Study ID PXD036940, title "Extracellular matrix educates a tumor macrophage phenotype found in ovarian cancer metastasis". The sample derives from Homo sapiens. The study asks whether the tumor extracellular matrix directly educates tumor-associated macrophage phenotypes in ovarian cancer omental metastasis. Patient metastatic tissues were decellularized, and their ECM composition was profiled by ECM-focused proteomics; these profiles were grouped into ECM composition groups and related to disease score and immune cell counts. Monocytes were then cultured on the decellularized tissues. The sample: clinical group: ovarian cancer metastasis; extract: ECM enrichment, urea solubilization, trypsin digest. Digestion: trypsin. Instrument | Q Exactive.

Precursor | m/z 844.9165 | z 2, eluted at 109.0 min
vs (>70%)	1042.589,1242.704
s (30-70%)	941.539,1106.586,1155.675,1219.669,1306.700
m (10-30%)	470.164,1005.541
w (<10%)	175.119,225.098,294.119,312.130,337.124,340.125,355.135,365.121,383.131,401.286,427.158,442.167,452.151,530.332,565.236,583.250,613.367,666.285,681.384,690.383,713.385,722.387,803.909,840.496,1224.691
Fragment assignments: 175.119 = y1+ +R | 401.286 = y3+ +IL | 530.332 = y4+ +E | 1005.541 = y8+ | 1106.586 = y9+ +T | 1219.669 = y10+ +L | 1306.700 = y11+ +S | 722.387 = y12++ +H | 383.131 = b3+ +(+43.01)-DSH | 470.164 = b4+ +S | 583.250 = b5+ +L | 613.367 = y5-CH4SO+ | 840.496 = y7-CH4SO+ | 941.539 = y8-CH4SO+ | 1042.589 = y9-CH4SO+ | 1155.675 = y10-CH4SO+ | 1242.704 = y11-CH4SO+ | 690.383 = y12-CH4SO++ | 713.385 = y12-H2O++ | 365.121 = b3-H2O+ | 452.151 = b4-H2O+ | 565.236 = b5-H2O+ | 666.285 = b6-H2O+ | 355.135 = a3+ | 442.167 = a4+ | 225.098 = SH internal | 294.119 = SHS-H2O internal | 312.130 = SHS internal
Rank 1: (+43.01)-DSHSLTTNIM(+15.99)EILR (prob. 0.70)